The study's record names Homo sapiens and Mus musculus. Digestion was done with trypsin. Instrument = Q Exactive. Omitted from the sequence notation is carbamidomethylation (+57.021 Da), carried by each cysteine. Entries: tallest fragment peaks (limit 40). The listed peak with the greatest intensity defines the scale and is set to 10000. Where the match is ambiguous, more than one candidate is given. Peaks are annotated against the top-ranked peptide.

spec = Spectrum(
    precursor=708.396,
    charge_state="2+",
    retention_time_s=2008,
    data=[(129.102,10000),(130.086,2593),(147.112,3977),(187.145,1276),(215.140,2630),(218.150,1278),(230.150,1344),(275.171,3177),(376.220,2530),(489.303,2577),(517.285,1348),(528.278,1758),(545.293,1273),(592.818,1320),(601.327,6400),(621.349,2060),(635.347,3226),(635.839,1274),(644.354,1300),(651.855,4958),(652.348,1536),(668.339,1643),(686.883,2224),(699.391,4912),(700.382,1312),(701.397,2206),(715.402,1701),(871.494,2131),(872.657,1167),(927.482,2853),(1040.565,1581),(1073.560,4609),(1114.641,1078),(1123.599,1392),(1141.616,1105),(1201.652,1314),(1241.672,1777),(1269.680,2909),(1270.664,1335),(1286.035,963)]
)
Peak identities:
147.112 y1
218.150 y2
275.171 y3
376.220 y4
489.303 y5
715.402 y7
871.494 y8
1073.560 y10
1201.652 y11
601.327 y11++
651.855 y12++
215.140 b2
545.293 b5
701.397 b6
927.482 b8
1040.565 b9
1141.616 b10
1269.680 b12
635.347 b12++
129.102 y1-H2O
130.086 y1-NH3
528.278 y10-H2O++
592.818 y11-NH3++
1123.599 b10-H2O
187.145 a2
699.391 precursor-H2O++
230.150 internal-TK
What it could be:
1) LTKSDRPELTGAK, probability 0.99
Modified residues: none
Theoretical neutral mass: 1414.7780 Da
Share of listed intensity explained: 80%
Bonds covered: 10 of 12
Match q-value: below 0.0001
Observed mass: 1414.777 Da